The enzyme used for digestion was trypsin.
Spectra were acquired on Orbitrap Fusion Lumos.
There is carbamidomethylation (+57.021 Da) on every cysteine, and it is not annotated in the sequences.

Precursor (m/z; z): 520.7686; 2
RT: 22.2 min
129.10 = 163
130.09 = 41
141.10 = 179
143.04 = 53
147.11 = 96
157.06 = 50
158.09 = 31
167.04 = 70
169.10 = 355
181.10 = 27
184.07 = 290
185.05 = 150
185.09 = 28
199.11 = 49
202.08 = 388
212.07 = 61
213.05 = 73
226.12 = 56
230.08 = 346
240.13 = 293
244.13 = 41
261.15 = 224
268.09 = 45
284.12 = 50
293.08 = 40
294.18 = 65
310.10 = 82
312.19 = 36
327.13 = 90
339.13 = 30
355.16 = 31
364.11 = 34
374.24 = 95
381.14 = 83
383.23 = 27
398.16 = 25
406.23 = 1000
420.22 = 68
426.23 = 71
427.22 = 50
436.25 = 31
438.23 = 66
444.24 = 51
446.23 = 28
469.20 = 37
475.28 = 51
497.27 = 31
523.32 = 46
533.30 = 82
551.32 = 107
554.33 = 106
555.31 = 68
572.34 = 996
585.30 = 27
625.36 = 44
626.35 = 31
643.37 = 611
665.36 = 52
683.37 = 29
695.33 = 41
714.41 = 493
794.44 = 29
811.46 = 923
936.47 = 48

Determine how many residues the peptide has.
Number of residues: 10.

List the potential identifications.
1) NDPAAPTINK | 0.99

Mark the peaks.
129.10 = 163 [y1-H2O]
130.09 = 41 [y1-NH3]
141.10 = 179 [int. PA-CO]
143.04 = 53 [unknown]
147.11 = 96 [y1]
157.06 = 50 [unknown]
158.09 = 31 [unknown]
167.04 = 70 [unknown]
169.10 = 355 [int. PA]
181.10 = 27 [int. PT-H2O]
184.07 = 290 [unknown]
185.05 = 150 [unknown]
185.09 = 28 [unknown]
199.11 = 49 [int. PT]
202.08 = 388 [a2]
212.07 = 61 [b2-H2O]
213.05 = 73 [b2-NH3]
226.12 = 56 [unknown]
230.08 = 346 [b2]
240.13 = 293 [int. PAA]
244.13 = 41 [y2-NH3]
261.15 = 224 [y2]
268.09 = 45 [unknown]
284.12 = 50 [int. DPA]
293.08 = 40 [unknown]
294.18 = 65 [int. PTI-H2O]
310.10 = 82 [b3-NH3]
312.19 = 36 [int. PTI]
327.13 = 90 [b3]
339.13 = 30 [unknown]
355.16 = 31 [int. DPAA]
364.11 = 34 [unknown]
374.24 = 95 [y3]
381.14 = 83 [b4-NH3]
383.23 = 27 [int. APTI]
398.16 = 25 [b4]
406.23 = 1000 [y8++]
420.22 = 68 [unknown]
426.23 = 71 [int. PTIN]
427.22 = 50 [unknown]
436.25 = 31 [unknown]
438.23 = 66 [int. PAAPT]
444.24 = 51 [unknown]
446.23 = 28 [unknown]
469.20 = 37 [b5]
475.28 = 51 [y4]
497.27 = 31 [unknown]
523.32 = 46 [unknown]
533.30 = 82 [unknown]
551.32 = 107 [int. PAAPTI]
554.33 = 106 [y5-H2O]
555.31 = 68 [y5-NH3]
572.34 = 996 [y5]
585.30 = 27 [unknown]
625.36 = 44 [y6-H2O]
626.35 = 31 [y6-NH3]
643.37 = 611 [y6]
665.36 = 52 [unknown]
683.37 = 29 [unknown]
695.33 = 41 [unknown]
714.41 = 493 [y7]
794.44 = 29 [y8-NH3]
811.46 = 923 [y8]
936.47 = 48 [unknown]

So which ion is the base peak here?
The ion observed at m/z 406.23 is y8++. It represents the last 8 residues (PAAPTINK), charge 2+.

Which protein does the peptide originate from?
non-reducing end alpha-L-arabinofuranosidase (Fjoh_1118, A5FKX4), residues 30 to 39.

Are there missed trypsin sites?
No, none.

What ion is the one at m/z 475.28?
m/z 475.28 is due to y4, that is, the last 4 residues (TINK), charge 1+.